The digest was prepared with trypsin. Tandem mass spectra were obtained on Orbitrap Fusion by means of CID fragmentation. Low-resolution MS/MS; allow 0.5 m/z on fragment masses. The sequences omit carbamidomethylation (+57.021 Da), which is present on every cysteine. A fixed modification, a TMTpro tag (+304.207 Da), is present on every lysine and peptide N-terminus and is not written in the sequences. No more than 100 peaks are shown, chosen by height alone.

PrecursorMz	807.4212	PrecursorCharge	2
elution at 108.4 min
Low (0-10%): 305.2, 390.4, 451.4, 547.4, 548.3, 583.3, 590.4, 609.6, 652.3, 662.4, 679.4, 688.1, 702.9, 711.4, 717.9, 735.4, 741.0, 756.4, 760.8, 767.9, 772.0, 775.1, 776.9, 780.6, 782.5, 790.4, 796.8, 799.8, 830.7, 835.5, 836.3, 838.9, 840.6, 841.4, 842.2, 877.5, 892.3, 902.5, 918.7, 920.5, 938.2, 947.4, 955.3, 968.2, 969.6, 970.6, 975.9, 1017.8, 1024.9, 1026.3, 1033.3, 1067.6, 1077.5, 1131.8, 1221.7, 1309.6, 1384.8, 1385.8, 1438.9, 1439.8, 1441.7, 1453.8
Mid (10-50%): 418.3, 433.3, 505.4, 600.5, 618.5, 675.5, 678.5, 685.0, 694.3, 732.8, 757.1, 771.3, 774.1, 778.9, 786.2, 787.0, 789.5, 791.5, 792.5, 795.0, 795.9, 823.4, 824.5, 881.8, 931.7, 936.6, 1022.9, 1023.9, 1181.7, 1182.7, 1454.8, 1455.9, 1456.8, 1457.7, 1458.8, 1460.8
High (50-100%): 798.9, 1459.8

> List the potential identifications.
{"QNFEIGNNFAR": 0.99}

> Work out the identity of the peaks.
798.9 (p-H2O^2); 791.5 (y7); 823.4 (b4); 936.6 (b5); 1181.7 (y10); 678.5 (y6); 824.5 (b4+i); 433.3 (b1); 792.5 (y7+i); 1182.7 (y10+i); 1439.8 (b10); 1067.6 (y9); 920.5 (y8); 679.4 (y6+i); 547.4 (b2); 918.7 (b5-H2O); 1221.7 (b8); 902.5 (y8-H2O)

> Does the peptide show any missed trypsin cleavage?
There are none.